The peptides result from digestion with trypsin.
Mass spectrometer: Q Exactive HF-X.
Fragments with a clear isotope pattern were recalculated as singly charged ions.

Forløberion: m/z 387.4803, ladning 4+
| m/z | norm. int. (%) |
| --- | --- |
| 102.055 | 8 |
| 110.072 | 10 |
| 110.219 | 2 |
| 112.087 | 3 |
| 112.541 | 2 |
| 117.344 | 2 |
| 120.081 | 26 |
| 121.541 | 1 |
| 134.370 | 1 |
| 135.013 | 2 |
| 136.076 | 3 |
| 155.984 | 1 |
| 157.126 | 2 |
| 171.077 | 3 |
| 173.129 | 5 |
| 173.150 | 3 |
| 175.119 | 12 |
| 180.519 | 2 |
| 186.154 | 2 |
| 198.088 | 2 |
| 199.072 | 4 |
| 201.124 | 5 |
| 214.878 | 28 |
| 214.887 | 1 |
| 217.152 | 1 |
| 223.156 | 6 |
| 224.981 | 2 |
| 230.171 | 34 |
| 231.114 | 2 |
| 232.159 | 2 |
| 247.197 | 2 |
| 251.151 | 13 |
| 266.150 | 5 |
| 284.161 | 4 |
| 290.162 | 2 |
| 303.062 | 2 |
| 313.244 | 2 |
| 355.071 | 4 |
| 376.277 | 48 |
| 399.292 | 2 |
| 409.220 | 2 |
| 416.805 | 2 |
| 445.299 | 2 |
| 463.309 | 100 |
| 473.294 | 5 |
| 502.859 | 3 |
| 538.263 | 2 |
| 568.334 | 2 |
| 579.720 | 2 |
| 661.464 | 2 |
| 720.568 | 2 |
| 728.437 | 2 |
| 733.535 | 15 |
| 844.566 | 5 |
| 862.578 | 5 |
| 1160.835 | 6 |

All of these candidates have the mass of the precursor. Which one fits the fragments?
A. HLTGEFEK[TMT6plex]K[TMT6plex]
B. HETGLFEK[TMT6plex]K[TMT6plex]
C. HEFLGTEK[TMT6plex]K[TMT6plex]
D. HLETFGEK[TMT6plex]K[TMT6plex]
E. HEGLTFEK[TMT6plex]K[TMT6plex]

Candidate A: HLTGEFEK[TMT6plex]K[TMT6plex].

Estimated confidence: secure
Assigned peaks:
y1 +K[TMT6plex]: 376.277
y2 +K[TMT6plex]: 733.535
y3 +E: 862.578
b2 +HL: 251.151
b4 +TG: 409.220
b5 +E: 538.263
y3-H2O: 844.566
a2: 223.156
imm E: 102.055
imm H: 110.072
imm F: 120.081
intact tag: 230.171